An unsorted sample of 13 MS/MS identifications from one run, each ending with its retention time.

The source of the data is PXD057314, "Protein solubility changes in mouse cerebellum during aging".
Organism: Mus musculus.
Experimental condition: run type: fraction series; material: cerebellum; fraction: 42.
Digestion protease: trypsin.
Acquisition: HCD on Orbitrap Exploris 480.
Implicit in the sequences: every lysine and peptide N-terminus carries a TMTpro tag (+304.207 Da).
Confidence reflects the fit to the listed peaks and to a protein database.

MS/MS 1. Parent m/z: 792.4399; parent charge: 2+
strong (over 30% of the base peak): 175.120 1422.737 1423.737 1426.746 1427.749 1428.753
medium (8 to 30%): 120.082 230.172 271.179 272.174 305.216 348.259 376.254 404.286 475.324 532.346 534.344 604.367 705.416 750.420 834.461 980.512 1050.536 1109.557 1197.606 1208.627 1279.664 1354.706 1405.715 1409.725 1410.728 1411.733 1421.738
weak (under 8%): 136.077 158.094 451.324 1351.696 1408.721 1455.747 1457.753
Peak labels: 175.120 is y1 +R, 534.344 is y4 +FVI, 750.420 is y6 +SE, 980.512 is y8 +TE, 1109.557 is y9 +E, 1208.627 is y10 +V, 376.254 is b1 +A, 475.324 is b2 +V, 604.367 is b3 +E, 705.416 is b4 +T, 834.461 is b5 +E, 1050.536 is b7 +SE, 1197.606 is b8 +F, 158.094 is y1-NH3, 271.179 is y2-NH3, 348.259 is a1, 120.082 is immonium F, 305.216 is tag ion
What it could be:
1) AVETESEFVIR - confident
Elution time: 88.7 minutes

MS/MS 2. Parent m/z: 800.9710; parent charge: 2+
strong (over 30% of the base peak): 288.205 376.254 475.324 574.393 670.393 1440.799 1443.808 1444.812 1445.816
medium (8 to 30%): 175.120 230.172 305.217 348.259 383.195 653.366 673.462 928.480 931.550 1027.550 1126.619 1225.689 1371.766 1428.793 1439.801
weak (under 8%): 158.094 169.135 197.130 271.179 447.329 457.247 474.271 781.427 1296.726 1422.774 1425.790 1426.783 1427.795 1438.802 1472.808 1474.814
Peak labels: 175.120 is y1 +R, 288.205 is y2 +L, 474.271 is y4 +GE, 670.393 is y6 +PV, 928.480 is y8 +EE, 1027.550 is y9 +V, 1126.619 is y10 +V, 1225.689 is y11 +V, 376.254 is b1 +A, 475.324 is b2 +V, 574.393 is b3 +V, 673.462 is b4 +V, 931.550 is b6 +EE, 158.094 is y1-NH3, 271.179 is y2-NH3, 457.247 is y4-NH3, 653.366 is y6-NH3, 781.427 is y7-H2O, 348.259 is a1, 447.329 is a2, 169.135 is int(PV-CO), 197.130 is int(PV), 383.195 is int(EPVG), 305.217 is tag ion
What it could be:
1) AVVVEEPVGELR - confident
Elution time: 89.3 minutes

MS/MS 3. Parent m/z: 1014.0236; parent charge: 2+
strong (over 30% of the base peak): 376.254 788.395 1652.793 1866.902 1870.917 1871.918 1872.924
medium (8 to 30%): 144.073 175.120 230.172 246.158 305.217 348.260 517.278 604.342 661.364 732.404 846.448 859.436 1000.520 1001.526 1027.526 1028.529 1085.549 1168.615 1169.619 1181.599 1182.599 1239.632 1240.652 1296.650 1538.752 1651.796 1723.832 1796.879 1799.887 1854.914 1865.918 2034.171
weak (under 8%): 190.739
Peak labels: 175.120 is y1 +R, 246.158 is y2 +A, 517.278 is y5 +PSS, 788.395 is y8 +PSS, 859.436 is y9 +A, 1027.526 is y11 +PA, 1181.599 is y13 +PG, 1651.796 is y21, 376.254 is b1 +A, 604.342 is b5, 661.364 is b6 +G, 732.404 is b7 +A, 846.448 is b9 +GG, 1000.520 is b11 +PG, 1168.615 is b13 +PA, 348.260 is a1, 305.217 is tag ion, 1169.619 is b13 iso1, 1182.599 is y13 iso1
What it could be:
1) AGGGGGAGGPGPAAPSSPSSAR - confident
Elution time: 31.0 minutes

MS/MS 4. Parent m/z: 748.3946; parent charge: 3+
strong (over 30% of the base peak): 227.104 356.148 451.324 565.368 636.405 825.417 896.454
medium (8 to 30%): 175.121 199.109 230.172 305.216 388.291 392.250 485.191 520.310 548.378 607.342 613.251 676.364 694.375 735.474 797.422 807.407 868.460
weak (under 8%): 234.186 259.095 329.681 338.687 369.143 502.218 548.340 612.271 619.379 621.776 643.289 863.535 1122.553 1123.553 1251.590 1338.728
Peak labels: 451.324 is y1 +K, 565.368 is y2 +N, 636.405 is y3 +A, 735.474 is y4 +V, 863.535 is y5 +Q, 392.250 is b1 +S, 520.310 is b2 +Q, 607.342 is b3 +S, 694.375 is b4 +S, 825.417 is b5 +M, 896.454 is b6 +A, 1122.553 is b8 +PE, 1251.590 is b9 +E, 548.340 is y2-NH3, 619.379 is y3-NH3, 676.364 is b4-H2O, 807.407 is b5-H2O, 797.422 is a5, 868.460 is a6, 199.109 is int(PE-CO), 227.104 is int(PE), 259.095 is int(EE), 356.148 is int(PEE), 485.191 is int(PEEE), 613.251 is int(PEEEQ), 305.216 is tag ion, 1123.553 is b8 iso1
What it could be:
1) SQSSMAPEEEQVANK - confident
Elution time: 63.9 minutes

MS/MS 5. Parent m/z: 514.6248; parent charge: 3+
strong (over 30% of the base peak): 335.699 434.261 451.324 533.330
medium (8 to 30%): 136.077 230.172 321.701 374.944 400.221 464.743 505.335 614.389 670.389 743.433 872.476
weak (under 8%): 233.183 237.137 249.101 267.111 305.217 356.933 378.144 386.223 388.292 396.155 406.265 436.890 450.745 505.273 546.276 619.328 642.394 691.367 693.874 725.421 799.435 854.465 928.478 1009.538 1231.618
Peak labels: 451.324 is y1 +K, 614.389 is y2 +Y, 743.433 is y3 +E, 872.476 is y4 +E, 1009.538 is y5 +H, 505.273 is y5++, 434.261 is b1 +E, 533.330 is b2 +V, 670.389 is b3 +H, 335.699 is b3++, 799.435 is b4 +E, 400.221 is b4++, 928.478 is b5 +E, 464.743 is b5++, 546.276 is b6++ +Y, 725.421 is y3-H2O, 854.465 is y4-H2O, 406.265 is a1, 505.335 is a2, 642.394 is a3, 237.137 is int(VH), 249.101 is int(HE-H2O), 267.111 is int(HE), 378.144 is int(HEE-H2O), 396.155 is int(HEE), 136.077 is immonium Y, 305.217 is tag ion
What it could be:
1) EVHEEYK - confident
Elution time: 34.9 minutes

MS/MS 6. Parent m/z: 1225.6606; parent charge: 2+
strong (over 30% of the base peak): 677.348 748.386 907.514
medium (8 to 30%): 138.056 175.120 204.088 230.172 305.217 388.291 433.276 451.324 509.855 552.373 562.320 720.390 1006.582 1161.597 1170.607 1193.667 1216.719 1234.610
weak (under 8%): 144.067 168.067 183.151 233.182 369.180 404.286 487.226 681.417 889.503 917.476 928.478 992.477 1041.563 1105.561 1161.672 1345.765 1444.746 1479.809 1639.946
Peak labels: 451.324 is y1 +K, 552.373 is y2 +T, 681.417 is y3 +E, 907.514 is y5 +PE, 1006.582 is y6 +V, 1216.719 is y8 +PL, 1345.765 is y9 +E, 433.276 is b1 +Q, 562.320 is b2 +E, 677.348 is b3 +D, 748.386 is b4 +A, 992.477 is b6 +PM[Oxidation], 1105.561 is b7 +I, 1234.610 is b8 +E, 1444.746 is b10 +PL, 889.503 is y5-H2O, 928.478 is b6-CH4SO, 1041.563 is b7-CH4SO, 1170.607 is b8-CH4SO, 1479.809 is b11-CH4SO, 720.390 is a4, 1193.667 is p-CH4SO++, 487.226 is int(PM[Oxidation]IE), 305.217 is tag ion
What it could be:
1) QEDAPM[Oxidation]IEPLVPEETK - confident
Elution time: 91.3 minutes

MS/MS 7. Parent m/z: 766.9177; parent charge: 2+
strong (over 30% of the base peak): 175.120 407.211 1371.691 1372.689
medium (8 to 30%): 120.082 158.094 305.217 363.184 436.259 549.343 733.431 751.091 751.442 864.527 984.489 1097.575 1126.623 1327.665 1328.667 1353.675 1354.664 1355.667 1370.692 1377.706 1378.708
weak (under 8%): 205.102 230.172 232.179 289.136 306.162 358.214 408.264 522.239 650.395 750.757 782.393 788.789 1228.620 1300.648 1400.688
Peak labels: 175.120 is y1 +R, 306.162 is y2 +M, 407.211 is y3 +T, 522.239 is y4 +D, 782.393 is y6 +LF, 984.489 is y8 +TT, 1097.575 is y9 +I, 436.259 is b1 +M, 549.343 is b2 +I, 650.395 is b3 +T, 751.442 is b4 +T, 864.527 is b5 +L, 1126.623 is b7 +FD, 158.094 is y1-NH3, 289.136 is y2-NH3, 733.431 is b4-H2O, 408.264 is a1, 120.082 is immonium F, 305.217 is tag ion
What it could be:
1) MITTLFDTMR - confident
Elution time: 92.0 minutes

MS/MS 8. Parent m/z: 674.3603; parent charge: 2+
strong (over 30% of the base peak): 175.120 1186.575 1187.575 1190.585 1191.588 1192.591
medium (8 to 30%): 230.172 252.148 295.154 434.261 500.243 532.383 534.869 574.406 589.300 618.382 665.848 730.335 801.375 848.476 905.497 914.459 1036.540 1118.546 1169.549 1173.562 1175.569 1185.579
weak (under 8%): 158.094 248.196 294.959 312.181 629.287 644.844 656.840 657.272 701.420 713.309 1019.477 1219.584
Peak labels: 175.120 is y1 +R, 312.181 is y2 +H, 500.243 is y4 +GM, 629.287 is y5 +E, 730.335 is y6 +T, 801.375 is y7 +A, 914.459 is y8 +L, 434.261 is b1 +E, 618.382 is b3 +LA, 848.476 is b5 +TE, 905.497 is b6 +G, 1036.540 is b7 +M, 158.094 is y1-NH3, 295.154 is y2-NH3, 713.309 is y6-NH3, 701.420 is b4-H2O, 665.848 is p-NH3++
What it could be:
1) ELATEGMHR - confident
Elution time: 30.7 minutes

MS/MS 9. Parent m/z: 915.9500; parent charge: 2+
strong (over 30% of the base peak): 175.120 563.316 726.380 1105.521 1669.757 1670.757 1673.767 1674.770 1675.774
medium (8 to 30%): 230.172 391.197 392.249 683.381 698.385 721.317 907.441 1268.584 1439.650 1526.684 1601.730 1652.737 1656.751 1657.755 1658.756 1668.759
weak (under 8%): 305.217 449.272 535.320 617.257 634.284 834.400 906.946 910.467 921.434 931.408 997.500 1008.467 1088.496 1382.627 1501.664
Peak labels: 175.120 is y1 +R, 391.197 is y3 +TD, 634.284 is y5 +NE, 721.317 is y6 +S, 834.400 is y7 +L, 921.434 is y8 +S, 1008.467 is y9 +S, 1105.521 is y10 +P, 1268.584 is y11 +Y, 1382.627 is y12 +N, 1439.650 is y13 +G, 392.249 is b1 +S, 449.272 is b2 +G, 563.316 is b3 +N, 726.380 is b4 +Y, 910.467 is b6 +PS, 997.500 is b7 +S, 617.257 is y5-NH3, 1088.496 is y10-NH3, 535.320 is a3, 698.385 is a4, 906.946 is p-H2O++, 907.441 is p-NH3++, 305.217 is tag ion
What it could be:
1) SGNYPSSLSNETDR - confident
Elution time: 47.9 minutes

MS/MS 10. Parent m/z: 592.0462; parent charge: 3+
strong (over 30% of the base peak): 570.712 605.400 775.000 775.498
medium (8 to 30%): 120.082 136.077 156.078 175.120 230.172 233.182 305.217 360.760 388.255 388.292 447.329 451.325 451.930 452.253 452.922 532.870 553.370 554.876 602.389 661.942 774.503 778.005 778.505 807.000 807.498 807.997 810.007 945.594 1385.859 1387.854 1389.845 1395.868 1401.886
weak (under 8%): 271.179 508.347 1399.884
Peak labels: 451.325 is y1 +K, 508.347 is y2 +G, 605.400 is y3 +P, 554.876 is y5++ +AK, 661.942 is y7++ +IT, 452.253 is b1 +M[Oxidation], 602.389 is b3-CH4SO, 570.712 is p-CH4SO+++, 305.217 is tag ion
What it could be:
1) M[Oxidation]ITAKPGK - confident
Elution time: 66.8 minutes

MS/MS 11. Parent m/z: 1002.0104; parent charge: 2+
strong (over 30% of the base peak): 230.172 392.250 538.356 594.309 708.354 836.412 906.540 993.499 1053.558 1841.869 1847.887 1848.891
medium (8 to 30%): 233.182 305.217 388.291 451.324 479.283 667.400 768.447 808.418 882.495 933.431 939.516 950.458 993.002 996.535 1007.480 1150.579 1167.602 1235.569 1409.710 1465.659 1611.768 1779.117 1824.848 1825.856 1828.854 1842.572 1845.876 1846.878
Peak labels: 451.324 is y1 +K, 538.356 is y2 +S, 667.400 is y3 +E, 768.447 is y4 +T, 882.495 is y5 +N, 939.516 is y6 +G, 996.535 is y7 +G, 1053.558 is y8 +G, 1167.602 is y9 +N, 1409.710 is y11 +NQ, 1611.768 is y13 +SD, 392.250 is b1 +S, 479.283 is b2 +S, 594.309 is b3 +D, 708.354 is b4 +N, 836.412 is b5 +Q, 950.458 is b6 +N, 1007.480 is b7 +G, 1235.569 is b10 +GGN, 1465.659 is b12 +TE, 1150.579 is y9-NH3, 933.431 is b6-NH3, 808.418 is a5, 993.002 is p-H2O++, 993.499 is p-NH3++, 305.217 is tag ion
What it could be:
1) SSDNQNGGGNTESK - confident
Elution time: 15.8 minutes

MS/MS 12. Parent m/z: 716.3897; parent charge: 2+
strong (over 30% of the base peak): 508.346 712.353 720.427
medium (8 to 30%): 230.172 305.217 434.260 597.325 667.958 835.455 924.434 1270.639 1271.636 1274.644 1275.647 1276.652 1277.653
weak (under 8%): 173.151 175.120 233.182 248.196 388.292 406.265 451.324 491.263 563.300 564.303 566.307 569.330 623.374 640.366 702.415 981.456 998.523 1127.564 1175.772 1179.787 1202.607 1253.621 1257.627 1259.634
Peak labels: 451.324 is y1 +K, 508.346 is y2 +G, 623.374 is y3 +D, 720.427 is y4 +P, 835.455 is y5 +D, 998.523 is y6 +Y, 434.260 is b1 +E, 597.325 is b2 +Y, 712.353 is b3 +D, 924.434 is b5 +PD, 981.456 is b6 +G, 702.415 is y4-H2O, 406.265 is a1, 569.330 is a2, 305.217 is tag ion
What it could be:
1) EYDPDGK - confident
Elution time: 47.8 minutes

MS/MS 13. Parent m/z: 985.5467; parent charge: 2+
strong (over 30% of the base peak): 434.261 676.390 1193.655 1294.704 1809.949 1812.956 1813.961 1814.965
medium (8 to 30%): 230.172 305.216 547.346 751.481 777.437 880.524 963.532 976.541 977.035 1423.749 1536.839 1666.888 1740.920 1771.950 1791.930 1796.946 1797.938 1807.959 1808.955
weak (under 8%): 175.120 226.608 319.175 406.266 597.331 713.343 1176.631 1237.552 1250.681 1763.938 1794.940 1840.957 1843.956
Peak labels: 175.120 is y1 +R, 319.175 is y3 +SG, 751.481 is y4 +K, 880.524 is y5 +E, 1193.655 is y8 +PSE, 597.331 is y8++, 1294.704 is y9 +T, 1423.749 is y10 +E, 1536.839 is y11 +L, 434.261 is b1 +E, 547.346 is b2 +L, 676.390 is b3 +E, 777.437 is b4 +T, 1176.631 is y8-NH3, 406.266 is a1, 976.541 is p-H2O++, 977.035 is p-NH3++, 305.216 is tag ion
What it could be:
1) ELETPSEEKSGR - confident
Elution time: 47.0 minutes